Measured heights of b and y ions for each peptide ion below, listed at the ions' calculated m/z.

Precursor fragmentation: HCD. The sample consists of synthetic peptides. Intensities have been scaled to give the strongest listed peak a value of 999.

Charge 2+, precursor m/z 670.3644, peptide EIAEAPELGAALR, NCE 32
* 826.478; 999 = y8
* 897.515; 320 = y9
* 1097.595; 280 = y11
* 413.743; 170 = y8²⁺
* 1026.558; 170 = y10
* 243.134; 150 = b2
* 600.383; 130 = y6
* 487.299; 110 = y5
* 314.171; 80 = b3
* 443.214; 60 = b4
* 175.119; 50 = y1
* 449.261; 50 = y9²⁺
* 729.425; 50 = y7
* 359.240; 20 = y3
* 430.277; 20 = y4
* 514.251; 20 = b5
* 288.203; 10 = y2

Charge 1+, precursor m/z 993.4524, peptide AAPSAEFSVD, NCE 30
* 527.246; 999 = b6
* 851.378; 839 = y8
* 398.203; 480 = b5
* 674.314; 450 = b7
* 327.166; 290 = b4
* 761.346; 280 = b8
* 596.256; 230 = y5
* 233.113; 220 = y2
* 240.134; 220 = b3
* 143.081; 110 = b2

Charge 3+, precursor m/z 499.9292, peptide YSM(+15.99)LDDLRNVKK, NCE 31
* 667.858; 999 = y11²⁺
* 379.256; 619 = y6²⁺
* 624.342; 559 = y10²⁺
* 550.825; 350 = y9²⁺
* 147.113; 300 = y1
* 494.283; 190 = y8²⁺
* 251.103; 160 = b2
* 275.208; 70 = y2
* 398.138; 70 = b3
* 436.769; 70 = y7²⁺
* 741.276; 40 = b6
* 872.531; 30 = y7
* 511.222; 20 = b4
* 987.558; 20 = y8
* 1100.642; 20 = y9

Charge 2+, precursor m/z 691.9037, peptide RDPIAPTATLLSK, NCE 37
* 553.309; 999 = b5
* 234.145; 949 = y2
* 923.495; 809 = b9
* 272.135; 679 = b2
* 1036.579; 659 = b10
* 822.447; 410 = b8
* 147.113; 380 = y1
* 347.229; 360 = y3
* 462.251; 280 = b9²⁺
* 751.410; 260 = b7
* 1149.663; 240 = b11
* 482.272; 230 = b4
* 830.498; 150 = y8
* 376.208; 120 = b7²⁺
* 460.313; 120 = y4
* 1236.695; 100 = b12
* 325.685; 90 = b6²⁺
* 411.727; 90 = b8²⁺
* 1111.672; 90 = y11
* 561.361; 70 = y5
* 901.535; 70 = y9
* 632.398; 30 = y6
* 650.362; 10 = b6

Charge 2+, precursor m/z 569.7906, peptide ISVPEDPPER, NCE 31
* 498.267; 999 = y4
* 420.198; 819 = y7²⁺
* 839.389; 659 = y7
* 201.123; 160 = b2
* 613.294; 90 = y5
* 175.119; 80 = y1
* 469.733; 80 = y8²⁺
* 742.337; 80 = y6
* 1025.490; 60 = y9
* 938.458; 50 = y8
* 401.214; 20 = y3
* 526.287; 10 = b5

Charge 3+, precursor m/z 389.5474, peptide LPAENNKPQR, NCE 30
* 400.230; 999 = y3
* 527.275; 699 = y9²⁺
* 478.749; 649 = y8²⁺
* 443.230; 190 = y7²⁺
* 756.411; 150 = y6
* 175.119; 130 = y1
* 885.454; 120 = y7
* 378.709; 110 = y6²⁺
* 642.368; 90 = y5
* 956.491; 90 = y8
* 200.619; 70 = y3²⁺
* 528.325; 70 = y4
* 303.178; 50 = y2
* 211.144; 40 = b2
* 264.666; 20 = y4²⁺
* 321.688; 20 = y5²⁺

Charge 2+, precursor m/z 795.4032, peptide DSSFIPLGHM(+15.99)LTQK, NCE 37
* 1040.556; 999 = y9
* 290.098; 828 = b3
* 830.419; 571 = y7
* 437.167; 400 = b4
* 203.066; 371 = b2
* 520.781; 342 = y9²⁺
* 636.339; 285 = y5
* 489.303; 257 = y4
* 147.113; 200 = y1
* 376.219; 171 = y3
* 773.397; 143 = y6
* 943.503; 143 = y8
* 275.171; 86 = y2
* 415.713; 57 = y7²⁺
* 472.255; 57 = y8²⁺
* 550.251; 57 = b5

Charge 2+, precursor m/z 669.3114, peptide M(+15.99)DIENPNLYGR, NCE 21
* 719.383; 999 = y6
* 962.469; 809 = y8
* 376.154; 689 = b3
* 833.426; 629 = y7
* 619.239; 380 = b5
* 263.070; 370 = b2
* 395.204; 370 = y3
* 505.196; 340 = b4
* 232.140; 290 = y2
* 1075.553; 200 = y9
* 943.419; 150 = b8
* 1106.482; 110 = b9
* 508.288; 70 = y4
* 622.331; 50 = y5
* 1190.580; 50 = y10
* 538.280; 40 = y9²⁺
* 175.119; 30 = y1
* 417.217; 20 = y7²⁺
* 830.335; 20 = b7
* 716.292; 10 = b6

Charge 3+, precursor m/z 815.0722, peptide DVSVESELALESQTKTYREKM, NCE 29
* 1022.007; 999 = y17²⁺
* 1115.057; 974 = y19²⁺
* 957.485; 749 = y16²⁺
* 215.103; 387 = b2
* 792.906; 337 = y13²⁺
* 1071.541; 275 = y18²⁺
* 849.448; 262 = y14²⁺
* 302.135; 237 = b3
* 757.388; 175 = y12²⁺
* 913.969; 175 = y15²⁺
* 700.846; 100 = y11²⁺
* 401.203; 62 = b4
* 530.246; 62 = b5
* 636.324; 62 = y10²⁺
* 827.408; 62 = y6
* 726.360; 37 = y5
* 1056.551; 37 = y8
* 1271.641; 37 = y10
* 278.153; 25 = y2
* 563.297; 25 = y4
* 955.503; 25 = y7
* 1400.684; 25 = y11
* 746.320; 12 = b7
* 859.404; 12 = b8

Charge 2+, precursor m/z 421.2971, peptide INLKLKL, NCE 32
* 728.503; 999 = y6
* 228.134; 669 = b2
* 469.313; 589 = b4
* 614.460; 529 = y5
* 501.376; 390 = y4
* 260.197; 310 = y2
* 364.755; 300 = y6²⁺
* 373.281; 250 = y3
* 132.102; 200 = y1
* 582.397; 150 = b5
* 710.492; 90 = b6
* 341.218; 80 = b3
* 307.734; 30 = y5²⁺
* 355.750; 20 = b6²⁺